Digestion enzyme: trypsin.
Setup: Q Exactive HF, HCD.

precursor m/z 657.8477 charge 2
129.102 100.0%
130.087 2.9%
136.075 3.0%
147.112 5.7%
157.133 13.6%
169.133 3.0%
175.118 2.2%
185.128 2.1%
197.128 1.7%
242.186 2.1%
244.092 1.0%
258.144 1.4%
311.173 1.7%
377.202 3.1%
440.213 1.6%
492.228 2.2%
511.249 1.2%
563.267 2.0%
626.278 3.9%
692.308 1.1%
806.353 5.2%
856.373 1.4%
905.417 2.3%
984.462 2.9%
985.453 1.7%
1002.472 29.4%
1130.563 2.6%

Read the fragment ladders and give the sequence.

The precursor sits at m/z 657.8477 with charge 2+, so the neutral mass is 1313.681 Da.

y ladder (C-terminus first), start = water + proton (19.018):
y1 147.112: +128.094 = K
y3 377.202: +230.090 = a mass that would fit E + T, or M + V
y4 492.228: +115.026 = D
y5 563.267: +71.039 = A
y6 692.308: +129.041 = E
y7 806.353: +114.045 = N
y8 905.417: +99.064 = V
y9 1002.472: +97.055 = P
y10 1130.563: +128.091 = K
Last y ion to MH+: 184.13 = a mass that would fit A + L/I

Partial sequence: (184.13 Da)KPVNEAD(230.090 Da)K.

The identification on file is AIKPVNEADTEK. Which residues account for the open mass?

- AI: calculated 184.121, observed 184.13
- TE: calculated 230.090, observed 230.090
The whole peptide comes to 1313.683 Da, against 1313.681 measured.

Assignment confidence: very high
Peak labels: 147.112 y1 | 377.202 y3 | 492.228 y4 | 563.267 y5 | 692.308 y6 | 806.353 y7 | 905.417 y8 | 1002.472 y9 | 1130.563 y10 | 185.128 b2 | 129.102 y1-H2O | 130.087 y1-NH3 | 258.144 y2-H2O | 984.462 y9-H2O | 985.453 y9-NH3 | 157.133 a2 | 311.173 int PVN | 440.213 int PVNE | 511.249 int PVNEA | 626.278 int PVNEAD